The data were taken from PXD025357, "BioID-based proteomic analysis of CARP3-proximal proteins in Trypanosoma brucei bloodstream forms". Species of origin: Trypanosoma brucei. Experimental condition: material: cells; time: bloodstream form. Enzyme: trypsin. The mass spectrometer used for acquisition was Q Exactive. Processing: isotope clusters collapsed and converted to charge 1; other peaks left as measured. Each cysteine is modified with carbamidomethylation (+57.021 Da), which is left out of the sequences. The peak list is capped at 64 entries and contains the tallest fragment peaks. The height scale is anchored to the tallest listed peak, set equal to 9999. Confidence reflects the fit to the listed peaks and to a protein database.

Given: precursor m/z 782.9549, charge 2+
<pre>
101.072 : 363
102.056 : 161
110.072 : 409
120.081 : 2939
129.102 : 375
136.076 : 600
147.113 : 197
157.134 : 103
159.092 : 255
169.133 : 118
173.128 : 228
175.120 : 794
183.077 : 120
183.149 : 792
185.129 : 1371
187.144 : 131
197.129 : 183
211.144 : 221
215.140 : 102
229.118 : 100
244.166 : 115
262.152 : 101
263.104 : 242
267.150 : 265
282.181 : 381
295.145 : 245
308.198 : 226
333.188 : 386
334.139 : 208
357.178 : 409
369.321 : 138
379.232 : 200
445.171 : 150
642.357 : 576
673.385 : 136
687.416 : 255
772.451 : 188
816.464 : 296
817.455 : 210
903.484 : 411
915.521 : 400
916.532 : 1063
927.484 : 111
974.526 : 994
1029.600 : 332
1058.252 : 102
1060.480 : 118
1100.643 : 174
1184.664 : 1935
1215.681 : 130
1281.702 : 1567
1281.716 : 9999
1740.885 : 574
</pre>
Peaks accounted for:
- 175.120: y1
- 673.385: y5
- 772.451: y6
- 903.484: y7
- 974.526: y8
- 1184.664: y10
- 1281.716: y11
- 185.129: b2
- 157.134: a2
- 169.133: int. VP-CO
- 183.149: int. PI-CO
- 197.129: int. VP
- 211.144: int. PI
- 282.181: int. PIA
- 308.198: int. PPI
- 379.232: int. PPIA
- 101.072: imm(Q)
- 159.092: imm(W)
Interpretation: LAVPPIAMVQWALR - 0.99
PTMs: none
Precursor mass error: -0.4 ppm
Bond coverage: 8 of 13
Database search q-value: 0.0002
Organism: Trypanosoma brucei
Precursor neutral mass: 1563.895 Da
Order not shown by the fragments: L1-A2, P5-I6, Q10-L13